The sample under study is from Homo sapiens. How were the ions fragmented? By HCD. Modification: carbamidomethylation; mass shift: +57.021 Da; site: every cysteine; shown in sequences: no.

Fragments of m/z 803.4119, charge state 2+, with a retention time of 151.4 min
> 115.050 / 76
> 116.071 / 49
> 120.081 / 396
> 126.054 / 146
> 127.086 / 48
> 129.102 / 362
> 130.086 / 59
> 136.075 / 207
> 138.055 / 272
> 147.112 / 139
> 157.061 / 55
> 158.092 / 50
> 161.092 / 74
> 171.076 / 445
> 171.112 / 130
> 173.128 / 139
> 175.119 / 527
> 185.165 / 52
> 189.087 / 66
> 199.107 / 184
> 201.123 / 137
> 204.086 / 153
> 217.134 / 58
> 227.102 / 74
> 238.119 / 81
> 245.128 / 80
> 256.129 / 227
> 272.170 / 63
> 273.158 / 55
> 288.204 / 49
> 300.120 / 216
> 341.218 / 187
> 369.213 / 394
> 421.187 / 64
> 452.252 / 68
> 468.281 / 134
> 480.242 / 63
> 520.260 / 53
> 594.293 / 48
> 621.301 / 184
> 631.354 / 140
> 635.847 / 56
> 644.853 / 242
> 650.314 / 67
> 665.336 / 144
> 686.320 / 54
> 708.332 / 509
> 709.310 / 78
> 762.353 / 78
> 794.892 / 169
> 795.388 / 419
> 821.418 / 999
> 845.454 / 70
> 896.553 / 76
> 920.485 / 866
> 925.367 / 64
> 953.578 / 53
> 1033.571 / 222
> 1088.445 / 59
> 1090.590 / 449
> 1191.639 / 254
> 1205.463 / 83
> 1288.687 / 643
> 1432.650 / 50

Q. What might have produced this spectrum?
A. {"STEPTGLVLSTVMDR": "firm, 99%"}

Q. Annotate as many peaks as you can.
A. 175.12 (y1+) | 421.19 (y3+) | 621.30 (y5+) | 708.33 (y6+) | 821.42 (y7+) | 920.49 (y8+) | 1033.57 (y9+) | 1090.59 (y10+) | 1191.64 (y11+) | 1288.69 (y12+) | 644.85 (y12++) | 189.09 (b2+) | 158.09 (y1-NH3+) | 635.85 (y12-H2O++) | 171.08 (b2-H2O+) | 300.12 (b3-H2O+) | 161.09 (a2+) | 794.89 (precursor-NH3++) | 171.11 (GL internal) | 173.13 (LS-CO internal) | 199.11 (PT internal) | 201.12 (LS internal) | 227.10 (EP internal) | 238.12 (PTG-H2O internal) | 256.13 (PTG internal) | 369.21 (PTGL internal) | 468.28 (PTGLV internal)